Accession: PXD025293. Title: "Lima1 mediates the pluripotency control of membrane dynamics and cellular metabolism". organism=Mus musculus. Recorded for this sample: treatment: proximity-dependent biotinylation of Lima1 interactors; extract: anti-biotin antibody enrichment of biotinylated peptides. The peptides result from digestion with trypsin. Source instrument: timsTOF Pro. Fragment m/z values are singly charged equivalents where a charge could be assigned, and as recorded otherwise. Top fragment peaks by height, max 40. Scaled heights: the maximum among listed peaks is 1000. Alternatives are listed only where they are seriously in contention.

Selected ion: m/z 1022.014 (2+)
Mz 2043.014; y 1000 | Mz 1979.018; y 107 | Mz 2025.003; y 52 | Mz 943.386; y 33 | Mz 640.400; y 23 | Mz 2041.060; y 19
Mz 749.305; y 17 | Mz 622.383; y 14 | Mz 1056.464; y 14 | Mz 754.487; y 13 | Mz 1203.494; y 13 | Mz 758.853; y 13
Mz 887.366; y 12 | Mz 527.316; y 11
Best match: NLVSLLLSM[Oxidation]LGHDEDNTR, probability 90%
Modified residues: oxidation on M9; Elemental formula: C85H143N25O31S; Explained intensity: 85%; Taxon: Mus musculus; Precursor neutral mass: 2042.013 Da; Order taken from the database: N1-L5, L7-S8, G11-H12, D13-R18
Peak identities: b_5 = 527.316 | b_6-H2O = 622.383 | b_6 = 640.400 | y_6 = 749.305 | y_13++ = 758.853 | y_8 = 943.386 | y_9 = 1056.464 | y_10 = 1203.494 | precursor = 2043.014